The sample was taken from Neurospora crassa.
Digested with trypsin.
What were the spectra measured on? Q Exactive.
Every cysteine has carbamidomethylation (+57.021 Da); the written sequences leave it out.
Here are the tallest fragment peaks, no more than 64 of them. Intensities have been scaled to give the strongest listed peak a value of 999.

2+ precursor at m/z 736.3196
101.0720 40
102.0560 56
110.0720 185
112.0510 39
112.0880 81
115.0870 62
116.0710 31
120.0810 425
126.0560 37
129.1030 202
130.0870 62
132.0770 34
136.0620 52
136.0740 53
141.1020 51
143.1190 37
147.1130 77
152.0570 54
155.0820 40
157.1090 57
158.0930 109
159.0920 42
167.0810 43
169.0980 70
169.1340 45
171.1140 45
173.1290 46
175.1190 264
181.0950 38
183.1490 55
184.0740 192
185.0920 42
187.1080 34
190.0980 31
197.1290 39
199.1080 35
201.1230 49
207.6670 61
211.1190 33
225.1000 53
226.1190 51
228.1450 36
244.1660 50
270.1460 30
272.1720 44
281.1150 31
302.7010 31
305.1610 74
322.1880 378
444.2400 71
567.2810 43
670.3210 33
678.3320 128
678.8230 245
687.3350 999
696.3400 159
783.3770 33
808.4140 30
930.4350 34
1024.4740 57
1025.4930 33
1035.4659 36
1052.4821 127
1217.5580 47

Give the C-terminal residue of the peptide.
R, arginine.

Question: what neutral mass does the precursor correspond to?
1470.625 Da, from (m/z − 1.00728) × 2.

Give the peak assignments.
102.0560	imm E
112.0880	imm R-NH3
120.0810	imm F
157.1090	y1-H2O
158.0930	y1-NH3
175.1190	y1
211.1190	b2-NH3
228.1450	b2
305.1610	y2-NH3
322.1880	y2
444.2400	b4-H3PO4
678.3320	b6-H3PO4
687.3350	prec-H3PO4 2+
696.3400	y6
783.3770	y7
930.4350	y8
1052.4821	b10-H3PO4
1217.5580	y11-H3PO4

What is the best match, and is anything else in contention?
  RAFS(ph)FSSASEFR [90%]
  RAFSFSSAS(ph)EFR [5%]
The fragments leave the site open.

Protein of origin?
Protein BNI4 (NCU00064, Q7RX86), residues 453 to 464.